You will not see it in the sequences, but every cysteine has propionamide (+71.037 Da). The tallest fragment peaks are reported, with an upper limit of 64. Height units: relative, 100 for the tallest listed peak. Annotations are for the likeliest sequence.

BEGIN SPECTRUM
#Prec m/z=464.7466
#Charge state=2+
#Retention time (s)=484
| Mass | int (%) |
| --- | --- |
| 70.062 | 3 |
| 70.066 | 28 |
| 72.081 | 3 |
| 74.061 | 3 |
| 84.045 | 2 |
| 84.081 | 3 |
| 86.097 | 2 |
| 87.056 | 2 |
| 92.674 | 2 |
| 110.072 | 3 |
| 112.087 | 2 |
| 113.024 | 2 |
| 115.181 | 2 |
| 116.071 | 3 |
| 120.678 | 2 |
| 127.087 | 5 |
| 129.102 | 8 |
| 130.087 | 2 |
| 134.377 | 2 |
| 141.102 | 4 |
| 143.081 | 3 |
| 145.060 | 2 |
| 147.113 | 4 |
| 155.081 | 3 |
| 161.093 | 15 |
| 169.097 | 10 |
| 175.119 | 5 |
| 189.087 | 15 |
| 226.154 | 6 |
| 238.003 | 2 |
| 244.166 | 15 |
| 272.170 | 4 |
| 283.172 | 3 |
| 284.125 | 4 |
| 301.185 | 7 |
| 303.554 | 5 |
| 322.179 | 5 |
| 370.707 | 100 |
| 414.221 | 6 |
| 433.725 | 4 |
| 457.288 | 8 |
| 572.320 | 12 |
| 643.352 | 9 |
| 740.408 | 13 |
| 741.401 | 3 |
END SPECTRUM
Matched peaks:
  175.119 y1 +R
  272.170 y2 +P
  457.288 y4 +GK
  572.320 y5 +D
  643.352 y6 +A
  322.179 y6 2+
  740.408 y7 +P
  370.707 y7 2+
  414.221 y8 2+ +S
  189.087 b2 +TS
  74.061 a1
  161.093 a2
  141.102 int(PA-CO)
  169.097 int(PA)
  226.154 int(KP)
  284.125 int(PAD)
  70.066 immonium P
  84.081 immonium K-NH3
  112.087 immonium R-NH3
Interpretation: TSPADGKPR
Assignment confidence: confident, 99%
Competing matches: nothing close
Theoretical neutral mass: 927.4774 Da | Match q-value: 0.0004 | Protein match: Ankyrin 3 (ANK3, A0AAA9RXF1) | Species: Bos taurus | Order not fixed by the main ion series: G6-K7

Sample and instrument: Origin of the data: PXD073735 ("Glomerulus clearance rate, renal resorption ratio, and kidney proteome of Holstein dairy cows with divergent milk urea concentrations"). Organism: Bos taurus. Recorded for this sample: strain: German Holstein; material: kidney cortex and medulla; medium: total mixed ration, 15% crude protein. Digestion enzyme: trypsin. Spectra from Q Exactive HF.